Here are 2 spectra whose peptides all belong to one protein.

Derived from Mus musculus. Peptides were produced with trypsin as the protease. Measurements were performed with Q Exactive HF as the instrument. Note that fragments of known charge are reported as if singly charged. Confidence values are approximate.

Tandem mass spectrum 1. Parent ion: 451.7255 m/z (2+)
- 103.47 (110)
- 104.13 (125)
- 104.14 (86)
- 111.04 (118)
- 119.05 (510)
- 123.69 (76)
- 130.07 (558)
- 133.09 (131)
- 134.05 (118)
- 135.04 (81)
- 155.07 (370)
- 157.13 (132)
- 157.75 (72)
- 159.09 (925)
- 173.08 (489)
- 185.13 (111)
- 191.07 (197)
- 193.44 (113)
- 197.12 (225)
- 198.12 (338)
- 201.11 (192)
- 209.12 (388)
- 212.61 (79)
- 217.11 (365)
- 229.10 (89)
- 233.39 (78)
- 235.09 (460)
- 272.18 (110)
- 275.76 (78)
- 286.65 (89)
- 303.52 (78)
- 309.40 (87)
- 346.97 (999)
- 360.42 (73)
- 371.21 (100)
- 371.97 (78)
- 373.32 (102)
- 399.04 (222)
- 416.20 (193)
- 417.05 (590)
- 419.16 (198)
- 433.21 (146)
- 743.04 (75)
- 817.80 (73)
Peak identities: {"159.09": "imm W", "419.16": "y_4", "191.07": "y_2", "157.13": "a_2", "134.05": "y_1", "185.13": "b_2", "371.21": "b_3"}
Proposed sequence: ALWLPMGD, high

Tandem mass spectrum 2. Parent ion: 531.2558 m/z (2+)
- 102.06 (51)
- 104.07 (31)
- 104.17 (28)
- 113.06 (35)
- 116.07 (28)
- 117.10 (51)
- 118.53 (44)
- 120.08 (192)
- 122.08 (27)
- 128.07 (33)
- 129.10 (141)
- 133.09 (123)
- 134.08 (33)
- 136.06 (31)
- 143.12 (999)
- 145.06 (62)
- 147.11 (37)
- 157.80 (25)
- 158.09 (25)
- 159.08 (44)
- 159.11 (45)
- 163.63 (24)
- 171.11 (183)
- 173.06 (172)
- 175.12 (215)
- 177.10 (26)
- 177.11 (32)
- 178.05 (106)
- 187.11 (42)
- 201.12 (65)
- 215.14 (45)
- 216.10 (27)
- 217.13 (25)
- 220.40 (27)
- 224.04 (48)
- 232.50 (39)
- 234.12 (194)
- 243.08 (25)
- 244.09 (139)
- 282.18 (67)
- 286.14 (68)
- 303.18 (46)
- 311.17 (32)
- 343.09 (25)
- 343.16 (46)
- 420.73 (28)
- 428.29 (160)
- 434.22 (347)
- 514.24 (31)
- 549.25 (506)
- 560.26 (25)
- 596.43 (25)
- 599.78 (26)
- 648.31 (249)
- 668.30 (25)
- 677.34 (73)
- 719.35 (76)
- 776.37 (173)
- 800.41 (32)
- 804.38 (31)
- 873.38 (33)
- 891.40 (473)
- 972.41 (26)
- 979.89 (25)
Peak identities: {"143.12": "a_2", "549.25": "y_5", "891.40": "y_9", "434.22": "y_4", "648.31": "y_6", "175.12": "y_1", "171.11": "b_2", "776.37": "y_8", "173.06": "int DG", "244.09": "int DGA", "719.35": "y_7", "286.14": "b_3", "145.06": "int DG-CO", "343.16": "b_4", "303.18": "y_3", "873.38": "y_9-H2O", "158.09": "y_1-NH3"}
Proposed sequence: GLDGAVDMGAR, high

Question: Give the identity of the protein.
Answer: Aldehyde dehydrogenase family 16 member A1 (Aldh16a1, Q571I9).

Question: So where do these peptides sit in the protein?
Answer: GLDGAVDMGAR (335-345), ALWLPMGD (795-802).

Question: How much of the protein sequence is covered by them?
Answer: 2% coverage, from 19 of 802 residues.